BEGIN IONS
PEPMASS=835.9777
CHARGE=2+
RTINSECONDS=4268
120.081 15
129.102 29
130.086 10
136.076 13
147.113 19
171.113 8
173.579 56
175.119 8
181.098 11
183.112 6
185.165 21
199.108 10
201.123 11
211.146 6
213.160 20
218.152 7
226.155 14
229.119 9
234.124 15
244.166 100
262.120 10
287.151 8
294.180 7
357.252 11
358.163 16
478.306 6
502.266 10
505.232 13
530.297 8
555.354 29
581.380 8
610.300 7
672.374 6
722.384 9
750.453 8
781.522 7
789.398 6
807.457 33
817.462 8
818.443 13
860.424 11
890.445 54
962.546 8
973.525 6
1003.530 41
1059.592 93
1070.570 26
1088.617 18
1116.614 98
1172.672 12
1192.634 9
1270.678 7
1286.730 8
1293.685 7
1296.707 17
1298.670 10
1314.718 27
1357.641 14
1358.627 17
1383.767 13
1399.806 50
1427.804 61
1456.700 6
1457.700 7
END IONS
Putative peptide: FRETLQDLLPTLPK
Match probability: 0.90
Runners-up: none close
Modified residues: none
Elemental formula: C77H127N19O22
Explained intensity: 55%
Bond coverage: 6 of 13
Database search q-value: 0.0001
Protein match: SEC14-like protein 4 (Sec14l4, Q8R0F9)
Species: Mus musculus
Neutral mass: 1669.941 Da
Peak annotations: {"immonium F": 120.081, "y1-H2O": 129.102, "y1-NH3": 130.086, "y1": 147.113, "int. PT-CO": 171.113, "int. PT-H2O": 181.098, "int. PT": 199.108, "int. DL-CO": 201.123, "int. LP": 211.146, "y2-H2O": 226.155, "int. DL": 229.119, "y2": 244.166, "b2-NH3": 287.151, "y3": 357.252, "b8(2+)": 502.266, "y5": 555.354, "y7": 781.522, "b7": 890.445, "b8": 1003.530, "a9": 1088.617, "b9": 1116.614, "b11-H2O": 1296.707, "b11": 1314.718, "a12": 1399.806, "b12": 1427.804}

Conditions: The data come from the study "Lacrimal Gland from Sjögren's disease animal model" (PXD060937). The sample was prepared from Mus musculus. The sample: material: lacrimal gland; strain: BALB/c; health: healthy control; time: 38 weeks of age; extract: urea lysate, S-Trap tryptic digest. For digestion, trypsin was used. The instrument was Orbitrap Fusion ETD, and the fragmentation method was HCD.